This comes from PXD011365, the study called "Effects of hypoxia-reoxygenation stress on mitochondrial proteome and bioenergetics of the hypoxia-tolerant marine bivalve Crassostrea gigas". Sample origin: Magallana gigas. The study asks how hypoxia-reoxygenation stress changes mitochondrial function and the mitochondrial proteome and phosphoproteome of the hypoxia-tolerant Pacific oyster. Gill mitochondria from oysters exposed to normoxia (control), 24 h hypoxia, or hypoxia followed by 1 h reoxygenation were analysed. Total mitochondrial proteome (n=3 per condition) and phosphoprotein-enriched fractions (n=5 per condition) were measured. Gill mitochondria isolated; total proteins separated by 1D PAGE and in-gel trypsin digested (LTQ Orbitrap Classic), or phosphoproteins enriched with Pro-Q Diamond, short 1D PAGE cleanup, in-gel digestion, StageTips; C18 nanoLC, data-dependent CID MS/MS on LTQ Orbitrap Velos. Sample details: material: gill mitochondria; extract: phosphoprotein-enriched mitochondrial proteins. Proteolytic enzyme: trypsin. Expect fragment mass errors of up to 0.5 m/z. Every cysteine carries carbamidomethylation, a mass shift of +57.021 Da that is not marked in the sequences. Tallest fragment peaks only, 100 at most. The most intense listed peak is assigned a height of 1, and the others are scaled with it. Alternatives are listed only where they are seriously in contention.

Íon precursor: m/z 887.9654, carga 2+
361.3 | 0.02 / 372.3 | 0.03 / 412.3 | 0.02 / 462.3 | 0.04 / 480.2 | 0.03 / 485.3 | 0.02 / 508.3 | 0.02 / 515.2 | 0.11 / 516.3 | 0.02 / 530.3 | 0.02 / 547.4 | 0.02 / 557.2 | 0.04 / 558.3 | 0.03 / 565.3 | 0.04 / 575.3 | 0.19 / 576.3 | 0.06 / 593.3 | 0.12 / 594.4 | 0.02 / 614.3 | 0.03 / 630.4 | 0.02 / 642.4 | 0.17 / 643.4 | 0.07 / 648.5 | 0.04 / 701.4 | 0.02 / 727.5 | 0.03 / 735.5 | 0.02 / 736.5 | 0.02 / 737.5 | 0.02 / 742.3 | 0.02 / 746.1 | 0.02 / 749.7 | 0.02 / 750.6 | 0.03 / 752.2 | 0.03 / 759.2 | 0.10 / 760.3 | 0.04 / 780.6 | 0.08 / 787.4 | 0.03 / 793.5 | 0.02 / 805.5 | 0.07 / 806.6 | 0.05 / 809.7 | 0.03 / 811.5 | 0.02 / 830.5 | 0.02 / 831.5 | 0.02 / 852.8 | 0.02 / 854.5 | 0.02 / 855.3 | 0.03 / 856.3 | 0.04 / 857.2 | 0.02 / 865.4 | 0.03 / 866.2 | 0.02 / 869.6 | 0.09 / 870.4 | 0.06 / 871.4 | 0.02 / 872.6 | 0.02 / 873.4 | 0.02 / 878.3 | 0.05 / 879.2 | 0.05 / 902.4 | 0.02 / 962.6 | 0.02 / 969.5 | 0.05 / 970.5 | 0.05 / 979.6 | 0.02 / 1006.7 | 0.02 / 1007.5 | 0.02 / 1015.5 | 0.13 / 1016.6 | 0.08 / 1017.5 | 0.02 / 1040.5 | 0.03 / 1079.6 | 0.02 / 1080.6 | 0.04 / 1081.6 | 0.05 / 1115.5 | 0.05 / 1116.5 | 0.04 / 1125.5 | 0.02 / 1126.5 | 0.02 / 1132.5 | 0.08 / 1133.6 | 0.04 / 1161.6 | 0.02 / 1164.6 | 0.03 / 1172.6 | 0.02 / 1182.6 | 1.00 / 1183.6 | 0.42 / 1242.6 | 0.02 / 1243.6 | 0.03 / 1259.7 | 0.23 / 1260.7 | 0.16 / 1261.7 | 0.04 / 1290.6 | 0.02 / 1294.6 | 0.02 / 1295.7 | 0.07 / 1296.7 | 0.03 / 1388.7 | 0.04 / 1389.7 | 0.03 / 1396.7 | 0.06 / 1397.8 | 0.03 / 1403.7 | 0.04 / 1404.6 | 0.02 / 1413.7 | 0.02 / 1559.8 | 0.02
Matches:
1. SQYTLPDGSVIEIGPAK - secure, 99%
Molecular formula: C79H127N19O27
Precursor mass error: +0.8 ppm
Matched intensity: 45%
Backbone bonds with an ion: 9 of 16
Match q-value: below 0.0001
Precursor neutral mass: 1773.916 Da
Residues the ladder does not order: S1-Q2, P6-D7, G8-V10, G14-K17
Fragment annotation: 372.3 (y4) | 485.3 (y5 +I) | 614.3 (y6 +E) | 727.5 (y7 +I) | 970.5 (y10 +GSV) | 1182.6 (y12 +PD) | 1295.7 (y13 +L) | 1396.7 (y14 +T) | 780.6 (y15^2+ +Y) | 480.2 (b4) | 593.3 (b5 +L) | 805.5 (b7 +PD) | 1290.6 (b12) | 1403.7 (b13 +I) | 1164.6 (y12-H2O) | 462.3 (b4-H2O) | 575.3 (b5-H2O) | 787.4 (b7-H2O) | 565.3 (a5) | 594.4 (b5 isotope) | 1183.6 (y12 isotope) | 1296.7 (y13 isotope) | 1397.8 (y14 isotope) | 1404.6 (b13 isotope)